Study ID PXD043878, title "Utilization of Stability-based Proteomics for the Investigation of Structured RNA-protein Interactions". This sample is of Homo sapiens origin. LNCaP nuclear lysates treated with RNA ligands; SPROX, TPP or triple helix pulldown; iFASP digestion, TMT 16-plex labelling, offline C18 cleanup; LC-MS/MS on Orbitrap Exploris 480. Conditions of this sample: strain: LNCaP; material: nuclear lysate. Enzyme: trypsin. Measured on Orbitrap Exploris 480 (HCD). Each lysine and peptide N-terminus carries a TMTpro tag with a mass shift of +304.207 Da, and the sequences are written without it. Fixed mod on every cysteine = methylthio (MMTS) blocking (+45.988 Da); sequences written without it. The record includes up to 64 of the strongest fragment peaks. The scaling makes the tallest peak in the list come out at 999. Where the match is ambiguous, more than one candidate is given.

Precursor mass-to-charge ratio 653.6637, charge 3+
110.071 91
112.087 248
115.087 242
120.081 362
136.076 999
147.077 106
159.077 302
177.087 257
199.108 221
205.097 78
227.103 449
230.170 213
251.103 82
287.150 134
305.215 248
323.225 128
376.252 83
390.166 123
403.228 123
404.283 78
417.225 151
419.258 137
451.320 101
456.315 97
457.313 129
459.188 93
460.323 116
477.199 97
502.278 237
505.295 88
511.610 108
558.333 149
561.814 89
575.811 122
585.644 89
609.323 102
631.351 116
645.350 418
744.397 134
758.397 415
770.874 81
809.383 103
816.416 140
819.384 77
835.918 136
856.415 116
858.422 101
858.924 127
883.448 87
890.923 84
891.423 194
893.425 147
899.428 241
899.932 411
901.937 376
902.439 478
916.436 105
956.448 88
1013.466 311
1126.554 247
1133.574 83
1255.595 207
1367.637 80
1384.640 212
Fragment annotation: y2 +AS (177.087) | y7 (809.383) | y8 +F (956.448) | y9 +G (1013.466) | y10 +L (1126.554) | y11 +E (1255.595) | y12 +E (1384.640) | y13²⁺ +R (770.874) | b1 +N (419.258) | b4²⁺ +REE (417.225) | b6²⁺ +LG (502.278) | b7²⁺ +F (575.811) | y2-H2O (159.077) | b2-NH3 (558.333) | b4-NH3 (816.416) | b8-NH3²⁺ (645.350) | b10-NH3²⁺ (758.397) | b12-NH3²⁺ (883.448) | internal-PE-CO (199.108) | internal-GF (205.097) | internal-PE (227.103) | internal-YS (251.103) | internal-PEY (390.166) | internal-PEYS (477.199) | imm(R-NH3) (112.087) | imm(F) (120.081) | imm(Y) (136.076) | intact tag (305.215)
Candidate peptides:
#1 NREELGFRPEYSAS | very strong, 99%
Mods: only the fixed ones; Precursor mass error: -6.4 ppm; Explained intensity: 56%; Protein: Poly [ADP-ribose] polymerase 1 (PARP1, P09874); Location: 166-179